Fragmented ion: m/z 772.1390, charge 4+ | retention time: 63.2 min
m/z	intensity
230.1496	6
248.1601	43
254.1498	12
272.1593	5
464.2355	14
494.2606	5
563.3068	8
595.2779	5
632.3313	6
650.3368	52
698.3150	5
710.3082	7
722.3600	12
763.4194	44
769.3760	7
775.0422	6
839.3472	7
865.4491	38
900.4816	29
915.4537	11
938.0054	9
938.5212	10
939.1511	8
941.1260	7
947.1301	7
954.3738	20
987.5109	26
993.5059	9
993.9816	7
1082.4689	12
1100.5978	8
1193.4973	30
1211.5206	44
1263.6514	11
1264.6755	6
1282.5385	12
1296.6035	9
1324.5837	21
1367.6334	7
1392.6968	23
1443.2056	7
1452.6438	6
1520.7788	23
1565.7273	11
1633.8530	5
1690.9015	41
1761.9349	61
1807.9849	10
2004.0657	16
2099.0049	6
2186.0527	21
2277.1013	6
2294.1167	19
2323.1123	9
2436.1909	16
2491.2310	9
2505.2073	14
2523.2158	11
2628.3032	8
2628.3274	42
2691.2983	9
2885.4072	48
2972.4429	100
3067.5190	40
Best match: LSAADHDEDKEIAGLKEYLSHLSVSETK
Conf.: very high, 99%
Elemental formula: C133H213N35O49; Theoretical neutral mass: 3084.5251 Da; Mass error: +0.6 ppm; Bonds covered: 24 of 27; Species: Sordaria macrospora; Measured neutral mass: 3084.527 Da; Order not fixed by the main ion series: A4-D5, S25-E26, T27-K28
What each peak is: 230.1496 (y2-H2O+), 248.1601 (y2+), 254.1498 (b3-H2O+), 272.1593 (b3+), 464.2355 (y4+), 494.2606 (y9++), 563.3068 (y5+), 595.2779 (b6+), 632.3313 (y11++), 650.3368 (y6+), 698.3150 (b13++), 710.3082 (b7+), 763.4194 (y7+), 775.0422 (b21+++), 839.3472 (b8+), 900.4816 (y8+), 938.0054 (y17++), 954.3738 (b9+), 987.5109 (y9+), 1082.4689 (b10+), 1100.5978 (y10+), 1193.4973 (b11-H2O+), 1211.5206 (b11+), 1263.6514 (y11+), 1296.6035 (a12+), 1324.5837 (b12+), 1392.6968 (y12+), 1443.2056 (y26++), 1452.6438 (b14+), 1520.7788 (y13+), 1565.7273 (b15+), 1633.8530 (y14+), 1690.9015 (y15+), 1761.9349 (y16+), 2004.0657 (y18+), 2099.0049 (b19+), 2186.0527 (b20+), 2323.1123 (b21+), 2436.1909 (b22+), 2491.2310 (y22+), 2505.2073 (b23-H2O+), 2523.2158 (b23+), 2628.3032 (y23+), 2691.2983 (b25-H2O+), 2885.4072 (y26+), 2972.4429 (y27+)

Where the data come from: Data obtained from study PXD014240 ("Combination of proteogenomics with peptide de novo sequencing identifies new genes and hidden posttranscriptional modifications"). Source species: Sordaria macrospora. The sample: strain: R19027 (wild type); genotype: wild type; genome: PRJNA391581; material: mycelium; time: 7 days; medium: BMM liquid medium; method: trypsin digestion, pH 8. Digestion was done with trypsin.